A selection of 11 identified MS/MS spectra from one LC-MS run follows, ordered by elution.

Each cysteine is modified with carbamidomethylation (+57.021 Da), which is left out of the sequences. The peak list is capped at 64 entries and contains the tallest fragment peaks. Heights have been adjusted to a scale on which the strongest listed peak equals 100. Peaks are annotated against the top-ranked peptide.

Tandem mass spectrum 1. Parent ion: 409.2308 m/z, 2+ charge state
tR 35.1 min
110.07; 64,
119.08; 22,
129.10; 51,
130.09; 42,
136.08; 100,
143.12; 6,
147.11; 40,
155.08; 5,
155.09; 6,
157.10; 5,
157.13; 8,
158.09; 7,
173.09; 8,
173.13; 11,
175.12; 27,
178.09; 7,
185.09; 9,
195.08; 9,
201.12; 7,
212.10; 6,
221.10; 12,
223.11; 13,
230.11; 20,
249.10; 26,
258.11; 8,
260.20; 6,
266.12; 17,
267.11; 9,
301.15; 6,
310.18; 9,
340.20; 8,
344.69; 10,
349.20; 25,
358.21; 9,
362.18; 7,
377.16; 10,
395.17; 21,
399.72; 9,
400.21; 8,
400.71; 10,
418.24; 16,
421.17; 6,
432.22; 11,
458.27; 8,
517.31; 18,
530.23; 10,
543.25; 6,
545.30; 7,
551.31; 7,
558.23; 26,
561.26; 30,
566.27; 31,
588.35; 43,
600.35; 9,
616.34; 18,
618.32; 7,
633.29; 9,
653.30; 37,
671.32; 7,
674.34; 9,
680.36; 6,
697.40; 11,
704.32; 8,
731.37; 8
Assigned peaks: 175.12: y1 +R | 418.24: y4 +VSG | 517.31: y5 +V | 588.35: y6 +A | 230.11: b2 +TQ | 301.15: b3 +A | 158.09: y1-NH3 | 212.10: b2-H2O
Likeliest peptide: TQAVVSGR
Confidence: strong
Monoisotopic mass: 816.4454 Da
Order taken from the database: T1-Q2, V5-G7

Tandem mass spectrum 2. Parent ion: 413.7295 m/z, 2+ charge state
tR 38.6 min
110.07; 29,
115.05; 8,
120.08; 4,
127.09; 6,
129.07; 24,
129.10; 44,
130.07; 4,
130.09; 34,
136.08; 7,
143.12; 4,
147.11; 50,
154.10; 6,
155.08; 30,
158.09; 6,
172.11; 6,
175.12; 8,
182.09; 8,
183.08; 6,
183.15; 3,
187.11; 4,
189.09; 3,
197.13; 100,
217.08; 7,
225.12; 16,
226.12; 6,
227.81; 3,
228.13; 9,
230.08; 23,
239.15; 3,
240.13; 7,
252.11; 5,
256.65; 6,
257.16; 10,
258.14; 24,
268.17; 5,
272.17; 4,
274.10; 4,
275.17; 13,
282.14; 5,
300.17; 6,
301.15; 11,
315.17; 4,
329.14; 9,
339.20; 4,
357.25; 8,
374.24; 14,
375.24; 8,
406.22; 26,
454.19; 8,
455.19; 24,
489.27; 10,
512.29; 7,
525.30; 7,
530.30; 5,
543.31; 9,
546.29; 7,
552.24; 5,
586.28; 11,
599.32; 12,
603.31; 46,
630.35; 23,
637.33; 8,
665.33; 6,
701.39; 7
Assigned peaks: 175.12: y1 +R | 375.24: y3 +SL | 512.29: y4 +H | 256.65: y4^2 | 599.32: y5 +S | 300.17: y5^2 | 115.05: b2 +GG | 228.13: b3 +L | 315.17: b4 +S | 158.09: y1-NH3 | 110.07: immonium H
Likeliest peptide: GGLSHSLR
Confidence: strong
Monoisotopic mass: 825.4457 Da
Order taken from the database: S6-L7

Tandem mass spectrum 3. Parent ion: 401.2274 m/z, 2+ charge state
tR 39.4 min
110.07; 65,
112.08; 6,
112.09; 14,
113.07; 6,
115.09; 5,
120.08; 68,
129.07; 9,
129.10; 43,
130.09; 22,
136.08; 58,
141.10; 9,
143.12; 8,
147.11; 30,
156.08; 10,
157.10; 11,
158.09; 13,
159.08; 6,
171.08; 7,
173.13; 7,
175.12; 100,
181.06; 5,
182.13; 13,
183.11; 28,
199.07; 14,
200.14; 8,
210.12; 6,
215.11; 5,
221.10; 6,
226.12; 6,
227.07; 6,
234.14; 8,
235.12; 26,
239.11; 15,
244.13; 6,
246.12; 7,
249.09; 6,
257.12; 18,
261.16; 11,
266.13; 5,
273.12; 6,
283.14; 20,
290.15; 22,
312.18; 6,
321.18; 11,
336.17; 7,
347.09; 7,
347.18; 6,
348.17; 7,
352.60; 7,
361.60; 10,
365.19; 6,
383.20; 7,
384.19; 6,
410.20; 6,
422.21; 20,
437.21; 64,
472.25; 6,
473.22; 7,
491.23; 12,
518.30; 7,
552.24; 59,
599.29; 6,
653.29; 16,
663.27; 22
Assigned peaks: 147.11: y1 +K | 261.16: y2 +N | 129.10: y1-H2O | 130.09: y1-NH3 | 244.13: y2-NH3 | 210.12: b2-H2O | 410.20: b4-H2O | 200.14: a2
Likeliest peptide: QVEALNK
Confidence: strong
Monoisotopic mass: 800.4392 Da
Order taken from the database: Q1-L5

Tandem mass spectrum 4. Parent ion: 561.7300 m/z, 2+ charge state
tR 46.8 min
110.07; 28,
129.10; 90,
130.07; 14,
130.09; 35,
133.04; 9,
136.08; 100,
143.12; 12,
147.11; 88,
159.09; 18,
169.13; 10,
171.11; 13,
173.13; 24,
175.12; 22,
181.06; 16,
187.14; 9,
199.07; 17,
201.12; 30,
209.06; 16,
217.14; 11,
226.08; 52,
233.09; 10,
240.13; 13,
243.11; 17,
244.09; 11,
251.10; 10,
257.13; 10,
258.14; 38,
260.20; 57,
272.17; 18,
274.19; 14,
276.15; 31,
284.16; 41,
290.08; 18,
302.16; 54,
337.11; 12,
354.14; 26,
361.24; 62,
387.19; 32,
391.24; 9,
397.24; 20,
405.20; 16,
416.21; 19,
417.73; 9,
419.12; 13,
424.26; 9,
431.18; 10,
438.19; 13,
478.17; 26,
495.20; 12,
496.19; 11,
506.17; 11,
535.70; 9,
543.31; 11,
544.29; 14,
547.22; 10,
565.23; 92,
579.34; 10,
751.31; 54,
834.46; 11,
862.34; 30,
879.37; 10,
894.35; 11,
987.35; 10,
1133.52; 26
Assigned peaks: 147.11: y1 +K | 276.15: y2 +E | 405.20: y3 +E | 565.23: y4 +C | 751.31: y5 +W | 879.37: y6 +Q | 244.09: b2 +EN | 129.10: y1-H2O | 130.09: y1-NH3 | 258.14: y2-H2O | 387.19: y3-H2O | 547.22: y4-H2O | 862.34: y6-NH3 | 431.18: y6-H2O^2 | 226.08: b2-H2O | 354.14: b3-H2O | 419.12: int CEE | 133.04: immonium C(cam) | 159.09: immonium W
Likeliest peptide: ENQWCEEK
Confidence: very strong
Monoisotopic mass: 1121.4448 Da
Order taken from the database: E1-N2

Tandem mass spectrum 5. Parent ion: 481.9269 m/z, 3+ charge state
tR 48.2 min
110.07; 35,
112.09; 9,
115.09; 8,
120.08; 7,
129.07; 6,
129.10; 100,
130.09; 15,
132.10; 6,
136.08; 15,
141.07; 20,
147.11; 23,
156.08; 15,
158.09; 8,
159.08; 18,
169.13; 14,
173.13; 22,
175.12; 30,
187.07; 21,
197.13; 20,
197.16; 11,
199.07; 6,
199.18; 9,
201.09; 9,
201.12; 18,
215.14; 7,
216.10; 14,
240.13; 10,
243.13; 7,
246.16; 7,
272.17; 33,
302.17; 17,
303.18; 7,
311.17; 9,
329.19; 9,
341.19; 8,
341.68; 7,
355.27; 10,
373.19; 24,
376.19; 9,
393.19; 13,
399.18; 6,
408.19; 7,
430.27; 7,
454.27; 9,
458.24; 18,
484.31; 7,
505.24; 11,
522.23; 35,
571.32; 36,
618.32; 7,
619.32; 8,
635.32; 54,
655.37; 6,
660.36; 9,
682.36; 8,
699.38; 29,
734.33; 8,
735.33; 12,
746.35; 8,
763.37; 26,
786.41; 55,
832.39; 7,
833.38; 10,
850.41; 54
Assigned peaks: 302.17: y3 +PVS | 430.27: y4 +K | 660.36: y6 +TE | 355.27: b3 +KII | 484.31: b4 +E | 655.37: b6 +NG | 169.13: b3-H2O^2
Likeliest peptide: KIIENGETEKPVS
Confidence: strong
Monoisotopic mass: 1442.7617 Da
Order taken from the database: K1-I3, N5-G6, T8-E9, P11-S13
Further peaks fit a co-eluting peptide: ISQLEM(ox)AR, 2+, precursor 482.25. Ions: 175.12: y1 | 201.12: b2 | 246.16: y2 | 393.19: y3 | 522.23: y4 | 635.32: y5 | 763.37: y6 | 850.41: y7

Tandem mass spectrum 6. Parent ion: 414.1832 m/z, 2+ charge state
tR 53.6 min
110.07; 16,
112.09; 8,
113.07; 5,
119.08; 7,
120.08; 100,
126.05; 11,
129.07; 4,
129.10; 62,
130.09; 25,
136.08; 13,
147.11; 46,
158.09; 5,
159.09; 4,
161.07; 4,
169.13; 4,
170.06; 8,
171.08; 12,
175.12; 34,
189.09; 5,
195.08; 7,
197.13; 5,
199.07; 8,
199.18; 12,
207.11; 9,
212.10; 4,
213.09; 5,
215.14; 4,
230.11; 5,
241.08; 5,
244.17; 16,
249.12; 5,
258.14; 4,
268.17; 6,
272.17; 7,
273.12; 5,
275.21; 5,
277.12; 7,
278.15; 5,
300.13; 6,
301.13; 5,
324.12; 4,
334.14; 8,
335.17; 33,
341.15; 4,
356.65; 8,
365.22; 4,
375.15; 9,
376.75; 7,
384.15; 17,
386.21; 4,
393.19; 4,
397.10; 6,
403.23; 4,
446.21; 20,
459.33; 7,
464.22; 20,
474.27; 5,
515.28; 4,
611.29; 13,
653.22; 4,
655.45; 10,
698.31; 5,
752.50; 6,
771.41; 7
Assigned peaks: 147.11: y1 +K | 278.15: y2 +M | 335.17: y3 +G | 464.22: y4 +E | 611.29: y5 +F | 698.31: y6 +S | 129.10: y1-H2O | 130.09: y1-NH3 | 446.21: y4-H2O | 341.15: y6-NH3^2 | 199.07: b2-H2O | 189.09: a2 | 334.14: int FEG | 120.08: immonium F
Likeliest peptide: ESFEGMK
Confidence: very strong
Monoisotopic mass: 826.3531 Da
Order taken from the database: none

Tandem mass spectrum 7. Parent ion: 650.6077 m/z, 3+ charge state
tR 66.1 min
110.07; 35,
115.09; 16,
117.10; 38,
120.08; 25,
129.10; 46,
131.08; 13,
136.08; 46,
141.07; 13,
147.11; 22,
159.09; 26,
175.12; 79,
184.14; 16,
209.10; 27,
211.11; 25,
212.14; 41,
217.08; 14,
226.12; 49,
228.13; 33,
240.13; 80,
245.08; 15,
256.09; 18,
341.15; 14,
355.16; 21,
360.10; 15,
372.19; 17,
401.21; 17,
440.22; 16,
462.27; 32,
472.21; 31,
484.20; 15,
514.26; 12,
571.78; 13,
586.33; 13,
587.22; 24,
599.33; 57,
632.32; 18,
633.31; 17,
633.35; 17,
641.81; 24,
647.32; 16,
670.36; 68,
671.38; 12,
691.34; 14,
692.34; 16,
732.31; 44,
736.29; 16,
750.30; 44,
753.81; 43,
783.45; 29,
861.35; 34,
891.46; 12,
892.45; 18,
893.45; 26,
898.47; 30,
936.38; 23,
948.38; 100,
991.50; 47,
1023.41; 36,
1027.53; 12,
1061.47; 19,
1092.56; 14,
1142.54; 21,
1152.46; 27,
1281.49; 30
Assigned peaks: 175.12: y1 +R | 472.21: y3 +CH | 750.30: y5 +YD | 936.38: y6 +W | 1023.41: y7 +S | 1152.46: y8 +E | 1281.49: y9 +E | 753.81: y11^2 +PQ | 228.13: b2 +VQ | 211.11: b2-NH3 | 355.16: int EPQ | 484.20: int EPQE | 110.07: immonium H | 136.08: immonium Y | 159.09: immonium W
Likeliest peptide: VQSEPQEESWYDCHR
Confidence: very strong
Monoisotopic mass: 1948.8010 Da
Order taken from the database: V1-Q2, S3-E4, P5-Q6, Y11-D12, C13-H14

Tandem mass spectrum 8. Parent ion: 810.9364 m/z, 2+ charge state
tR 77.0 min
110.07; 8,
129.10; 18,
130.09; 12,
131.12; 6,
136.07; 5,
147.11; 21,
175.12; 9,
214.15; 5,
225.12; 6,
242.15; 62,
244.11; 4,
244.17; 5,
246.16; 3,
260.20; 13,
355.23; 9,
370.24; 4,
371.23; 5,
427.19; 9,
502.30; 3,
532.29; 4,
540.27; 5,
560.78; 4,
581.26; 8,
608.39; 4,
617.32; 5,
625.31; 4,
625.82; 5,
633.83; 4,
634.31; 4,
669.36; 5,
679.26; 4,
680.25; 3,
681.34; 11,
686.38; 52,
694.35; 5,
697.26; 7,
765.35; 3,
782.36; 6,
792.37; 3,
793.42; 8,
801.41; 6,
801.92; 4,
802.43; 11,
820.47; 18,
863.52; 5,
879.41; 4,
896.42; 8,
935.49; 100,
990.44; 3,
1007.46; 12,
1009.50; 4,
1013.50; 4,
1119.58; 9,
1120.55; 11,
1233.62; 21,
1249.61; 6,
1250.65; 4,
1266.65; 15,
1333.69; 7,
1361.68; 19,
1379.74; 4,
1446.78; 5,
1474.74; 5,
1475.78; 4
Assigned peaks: 147.11: y1 +K | 260.20: y2 +I | 502.30: y4 +NQ | 686.38: y6 +PS | 801.41: y7 +D | 1013.50: y9 +PD | 1266.65: y11 +PR | 633.83: y11^2 | 1379.74: y12 +I | 242.15: b2 +IQ | 355.23: b3 +I | 608.39: b5 +PR | 820.47: b7 +PD | 935.49: b8 +D | 1119.58: b10 +PS | 1233.62: b11 +N | 617.32: b11^2 | 1361.68: b12 +Q | 681.34: b12^2 | 129.10: y1-H2O | 130.09: y1-NH3 | 370.24: y3-H2O | 371.23: y3-NH3 | 669.36: y6-NH3 | 1249.61: y11-NH3 | 625.31: y11-NH3^2 | 225.12: b2-NH3 | 214.15: a2 | 1333.69: a12 | 802.43: precursor-NH3^2 | 427.19: int PSNQ
Likeliest peptide: IQIPRPDDPSNQIK
Confidence: very strong
Monoisotopic mass: 1619.8631 Da
Order taken from the database: I1-Q2, P4-R5, P6-D7, P9-S10

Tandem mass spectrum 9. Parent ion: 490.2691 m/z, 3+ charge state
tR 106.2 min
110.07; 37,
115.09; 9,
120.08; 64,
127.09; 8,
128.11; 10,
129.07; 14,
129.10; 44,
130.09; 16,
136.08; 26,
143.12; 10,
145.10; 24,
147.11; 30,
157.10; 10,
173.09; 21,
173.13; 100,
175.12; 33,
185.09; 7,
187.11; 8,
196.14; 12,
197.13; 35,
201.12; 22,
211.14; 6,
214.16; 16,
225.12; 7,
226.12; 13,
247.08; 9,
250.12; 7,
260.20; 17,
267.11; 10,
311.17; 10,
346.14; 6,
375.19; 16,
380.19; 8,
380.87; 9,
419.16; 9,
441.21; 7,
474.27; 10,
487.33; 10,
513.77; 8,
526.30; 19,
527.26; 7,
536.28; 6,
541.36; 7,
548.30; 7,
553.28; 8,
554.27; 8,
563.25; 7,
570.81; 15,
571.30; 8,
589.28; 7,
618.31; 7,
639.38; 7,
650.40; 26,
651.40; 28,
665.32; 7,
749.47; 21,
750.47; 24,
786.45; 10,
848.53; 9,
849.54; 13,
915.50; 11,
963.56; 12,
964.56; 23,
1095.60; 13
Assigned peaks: 147.11: y1 +K | 260.20: y2 +L | 526.30: y4 +HE | 639.38: y5 +L | 786.45: y6 +F | 915.50: y7 +E | 570.81: y9^2 +PQ | 380.87: y9^3 | 129.10: y1-H2O | 130.09: y1-NH3 | 513.77: y8-NH3^2 | 225.12: b2-NH3 | 311.17: b3-H2O | 536.28: b5-H2O | 665.32: b6-H2O | 214.16: a2 | 380.19: int LHE | 527.26: int EFLH | 110.07: immonium H | 120.08: immonium F
Likeliest peptide: QISPQEFLHELK
Confidence: strong
Monoisotopic mass: 1467.7722 Da
Order taken from the database: Q1-S3, P4-Q5, H9-E10
Further peaks fit a co-eluting peptide: TVTAMDVVYALKR, 3+, precursor 489.61. Ions: 175.12: y1 | 201.12: b2 | 487.33: y4 | 650.40: y5 | 749.47: y6 | 848.53: y7 | 963.56: y8

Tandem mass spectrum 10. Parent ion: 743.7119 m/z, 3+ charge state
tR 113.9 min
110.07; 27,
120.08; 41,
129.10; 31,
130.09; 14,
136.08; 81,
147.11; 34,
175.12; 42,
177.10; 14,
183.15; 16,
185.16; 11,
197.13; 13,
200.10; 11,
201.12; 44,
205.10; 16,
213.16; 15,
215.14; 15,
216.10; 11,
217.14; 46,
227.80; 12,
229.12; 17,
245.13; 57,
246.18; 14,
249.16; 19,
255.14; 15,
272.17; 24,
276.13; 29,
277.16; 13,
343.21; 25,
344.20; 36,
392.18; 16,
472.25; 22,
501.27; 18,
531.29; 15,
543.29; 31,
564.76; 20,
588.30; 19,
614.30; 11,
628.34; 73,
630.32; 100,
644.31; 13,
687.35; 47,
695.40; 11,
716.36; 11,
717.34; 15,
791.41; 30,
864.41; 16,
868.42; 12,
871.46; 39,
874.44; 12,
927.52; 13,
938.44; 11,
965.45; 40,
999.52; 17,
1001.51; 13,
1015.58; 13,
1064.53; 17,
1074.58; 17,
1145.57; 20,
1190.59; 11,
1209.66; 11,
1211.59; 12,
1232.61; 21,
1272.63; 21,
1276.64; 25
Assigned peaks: 175.12: y1 +R | 272.17: y2 +P | 343.21: y3 +A | 472.25: y4 +E | 543.29: y5 +A | 630.32: y6 +S | 871.46: y8 +QL | 999.52: y9 +Q | 1272.63: y12 +SDA | 245.13: b2 +ML | 344.20: b3 +V | 716.36: b7 | 255.14: y2-NH3 | 217.14: a2
Likeliest peptide: MLVVGSELQSDAQQLSAEAPR
Confidence: very strong
Monoisotopic mass: 2228.1107 Da
Order taken from the database: M1-L2, V4-E7, L8-Q9, S10-A12, Q14-L15
Further peaks fit a co-eluting peptide: DLYANTVLSGGTTM(ox)YPGIADR, 3+, precursor 744.36. Ions: 229.12: b2 | 392.18: b3 | 531.29: y5 | 628.34: y6 | 791.41: y7 | 938.44: y8

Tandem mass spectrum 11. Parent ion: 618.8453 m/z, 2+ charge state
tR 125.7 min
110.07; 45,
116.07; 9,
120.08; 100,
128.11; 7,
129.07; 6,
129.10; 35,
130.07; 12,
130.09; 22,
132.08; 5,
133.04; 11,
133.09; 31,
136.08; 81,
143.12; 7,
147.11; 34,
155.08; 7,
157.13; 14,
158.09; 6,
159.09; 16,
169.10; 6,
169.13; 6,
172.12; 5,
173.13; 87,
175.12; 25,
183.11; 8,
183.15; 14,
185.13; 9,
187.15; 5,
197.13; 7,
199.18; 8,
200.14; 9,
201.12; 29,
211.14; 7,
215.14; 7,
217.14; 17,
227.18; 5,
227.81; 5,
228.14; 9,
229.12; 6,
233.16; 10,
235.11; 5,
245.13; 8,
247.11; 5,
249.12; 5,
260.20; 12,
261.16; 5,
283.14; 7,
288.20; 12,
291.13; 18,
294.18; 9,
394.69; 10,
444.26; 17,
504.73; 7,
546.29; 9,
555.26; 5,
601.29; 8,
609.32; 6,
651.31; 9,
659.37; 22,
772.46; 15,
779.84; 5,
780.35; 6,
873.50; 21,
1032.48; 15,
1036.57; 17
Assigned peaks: 175.12: y1 +R | 288.20: y2 +I | 546.29: y4 +EE | 659.37: y5 +L | 772.46: y6 +L | 873.50: y7 +T | 1036.57: y8 +Y | 201.12: b2 +SL | 158.09: y1-NH3 | 183.11: b2-H2O | 173.13: a2 | 136.08: immonium Y
Likeliest peptide: SLYTLLEEIR
Confidence: very strong
Monoisotopic mass: 1235.6762 Da
Order taken from the database: S1-L2

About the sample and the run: Sampled organism(s): Mus musculus. Proteins were subjected to digestion with trypsin. The instrument was Orbitrap Exploris 480, and the fragmentation method was HCD.